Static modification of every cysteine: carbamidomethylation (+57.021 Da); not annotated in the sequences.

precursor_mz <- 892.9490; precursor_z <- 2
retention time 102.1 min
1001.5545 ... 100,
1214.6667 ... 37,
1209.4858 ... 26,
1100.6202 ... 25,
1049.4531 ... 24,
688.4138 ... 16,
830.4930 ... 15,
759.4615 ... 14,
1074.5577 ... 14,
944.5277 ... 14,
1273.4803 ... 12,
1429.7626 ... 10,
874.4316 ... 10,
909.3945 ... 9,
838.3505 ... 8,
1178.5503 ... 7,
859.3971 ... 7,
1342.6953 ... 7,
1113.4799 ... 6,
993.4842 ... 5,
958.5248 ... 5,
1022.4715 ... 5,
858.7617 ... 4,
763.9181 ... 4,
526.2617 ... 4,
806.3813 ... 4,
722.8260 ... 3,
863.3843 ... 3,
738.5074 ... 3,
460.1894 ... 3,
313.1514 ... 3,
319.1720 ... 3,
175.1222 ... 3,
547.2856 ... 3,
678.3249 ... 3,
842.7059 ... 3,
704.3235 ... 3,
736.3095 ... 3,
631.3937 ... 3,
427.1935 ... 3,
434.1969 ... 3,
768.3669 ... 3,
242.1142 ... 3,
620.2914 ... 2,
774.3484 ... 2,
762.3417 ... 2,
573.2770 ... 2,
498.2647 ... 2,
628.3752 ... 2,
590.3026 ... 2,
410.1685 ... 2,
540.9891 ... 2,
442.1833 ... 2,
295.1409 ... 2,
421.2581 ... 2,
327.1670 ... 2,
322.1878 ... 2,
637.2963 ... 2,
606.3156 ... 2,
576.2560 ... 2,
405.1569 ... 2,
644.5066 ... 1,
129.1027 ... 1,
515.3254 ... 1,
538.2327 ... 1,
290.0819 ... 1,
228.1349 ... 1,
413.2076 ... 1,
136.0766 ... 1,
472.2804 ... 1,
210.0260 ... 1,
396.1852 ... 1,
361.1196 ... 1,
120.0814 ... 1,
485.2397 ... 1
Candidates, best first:
1. EEPSQNVGNAAGPLVFR	very high
Modifications: none
Intensity explained: 52%
Cleavages seen: 13 of 16
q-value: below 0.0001
Interpreted peaks: [(120.0814, "immonium F"), (175.1222, "y1"), (295.1409, "int(PSQ-H2O)"), (313.1514, "int(PSQ)"), (322.1878, "y2"), (421.2581, "y3"), (427.1935, "int(PSQN)"), (526.2617, "int(PSQNV)"), (631.3937, "y5"), (688.4138, "y6"), (759.4615, "y7"), (763.9181, "y15++"), (830.4930, "y8"), (944.5277, "y9"), (1001.5545, "y10"), (1100.6202, "y11"), (1214.6667, "y12"), (1429.7626, "y14")]

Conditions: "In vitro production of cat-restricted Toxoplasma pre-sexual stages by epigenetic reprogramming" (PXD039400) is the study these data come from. Species listed for the study: Homo sapiens and Toxoplasma gondii RH. Infected human fibroblasts were lysed in cell lysis buffer. Proteins were stacked on a NuPAGE gel and digested in-gel with trypsin. NanoLC-MS/MS used a 200 cm µPAC column, a 360-min gradient and a Q Exactive HF. Experimental condition: strain: RH AP2XII-1 mAID / AP2XI-2 mAID; material: infected human foreskin fibroblast cells; genotype: AP2XII-1 and AP2XI-2 conditional double knockdown (auxin-inducible degron); treatment: indole-3-acetic acid (AP2 depletion); time: 48 h; medium: DMEM with 10% fetal bovine serum. Digest: trypsin. These spectra were measured on Q Exactive HF.